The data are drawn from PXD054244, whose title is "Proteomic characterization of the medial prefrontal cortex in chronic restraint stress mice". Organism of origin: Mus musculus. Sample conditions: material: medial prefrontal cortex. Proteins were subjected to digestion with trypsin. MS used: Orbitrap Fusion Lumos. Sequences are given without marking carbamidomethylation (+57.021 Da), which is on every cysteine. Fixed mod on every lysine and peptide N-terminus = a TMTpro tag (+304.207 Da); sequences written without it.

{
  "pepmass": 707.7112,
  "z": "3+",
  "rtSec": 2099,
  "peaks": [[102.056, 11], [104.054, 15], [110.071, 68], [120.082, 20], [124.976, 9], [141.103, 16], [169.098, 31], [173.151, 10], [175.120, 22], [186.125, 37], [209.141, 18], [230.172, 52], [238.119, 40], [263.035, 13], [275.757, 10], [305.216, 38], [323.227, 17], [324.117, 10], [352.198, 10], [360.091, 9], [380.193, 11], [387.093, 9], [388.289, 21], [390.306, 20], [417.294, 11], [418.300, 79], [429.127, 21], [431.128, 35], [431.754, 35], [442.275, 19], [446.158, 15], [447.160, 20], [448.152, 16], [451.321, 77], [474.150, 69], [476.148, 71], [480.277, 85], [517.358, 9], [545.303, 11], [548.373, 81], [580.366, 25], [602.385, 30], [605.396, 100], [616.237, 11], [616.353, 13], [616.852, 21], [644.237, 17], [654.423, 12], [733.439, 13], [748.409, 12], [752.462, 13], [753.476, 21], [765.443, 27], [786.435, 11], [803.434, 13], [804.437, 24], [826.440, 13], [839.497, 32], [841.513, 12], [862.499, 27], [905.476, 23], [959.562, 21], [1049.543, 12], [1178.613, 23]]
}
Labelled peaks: Imm-E 102.056; Imm-M 104.054; intact tag 305.216; int. PPGQ 380.193; a1 390.306; b1 418.300; y5²⁺ 431.754; y1 451.321; y6²⁺ 480.277; y2 580.366; b3 602.385; y4 765.443; y5 862.499; b6 905.476; y6 959.562
Proposed peptides:
1) LPSMGDQEPPGQEK	near certain
Modifications: only the fixed ones
Calculated monoisotopic mass: 2120.1069 Da
Mass error: +2.3 ppm
Bonds covered: 8 of 13
Organism: Mus musculus
Measured neutral mass: 2120.112 Da
Stretches of unproven order: P2-S3, M4-D6, Q7-E8, G11-Q12